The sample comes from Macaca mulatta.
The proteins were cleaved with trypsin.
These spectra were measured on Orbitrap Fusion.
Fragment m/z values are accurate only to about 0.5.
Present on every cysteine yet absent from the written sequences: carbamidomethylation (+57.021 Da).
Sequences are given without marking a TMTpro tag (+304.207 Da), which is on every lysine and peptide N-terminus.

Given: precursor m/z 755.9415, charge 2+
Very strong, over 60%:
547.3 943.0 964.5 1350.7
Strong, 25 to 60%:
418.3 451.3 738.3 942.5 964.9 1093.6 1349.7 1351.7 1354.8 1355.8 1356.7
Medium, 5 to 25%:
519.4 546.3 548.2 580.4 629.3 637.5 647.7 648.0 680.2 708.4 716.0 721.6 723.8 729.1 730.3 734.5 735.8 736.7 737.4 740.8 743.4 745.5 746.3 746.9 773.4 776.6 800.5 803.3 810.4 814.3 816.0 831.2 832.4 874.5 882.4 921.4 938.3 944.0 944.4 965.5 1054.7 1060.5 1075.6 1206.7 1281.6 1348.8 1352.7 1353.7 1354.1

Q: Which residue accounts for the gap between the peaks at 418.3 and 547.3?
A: Peak-to-peak difference 129.0; matches glutamate (E), residue mass 129.0.

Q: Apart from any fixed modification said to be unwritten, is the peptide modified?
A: Nope.

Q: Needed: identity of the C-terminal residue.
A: K (lysine).

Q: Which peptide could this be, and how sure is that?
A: LEPETWK (highly likely)

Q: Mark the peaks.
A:
* 451.3 = y1 +K
* 738.3 = y3 +TW
* 964.5 = y5 +PE
* 1093.6 = y6 +E
* 418.3 = b1 +L
* 547.3 = b2 +E
* 773.4 = b4 +PE
* 874.5 = b5 +T
* 1060.5 = b6 +W
* 1075.6 = y6-H2O
* 519.4 = a2
* 746.9 = p-H2O 2+
* 548.2 = b2 13C

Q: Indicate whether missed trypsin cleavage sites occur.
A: Zero.

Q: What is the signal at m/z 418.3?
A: You are looking at b1 at m/z 418.3, which corresponds to the first residue (L), charge 1+.

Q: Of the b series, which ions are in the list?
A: b1, b2, b4, b5 and b6.

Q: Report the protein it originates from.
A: Phosphatidylinositol transfer protein alpha isoform (PITPNA, A0A1D5RK10), residues 112 to 118 (not unique: other genes encoding it, 1).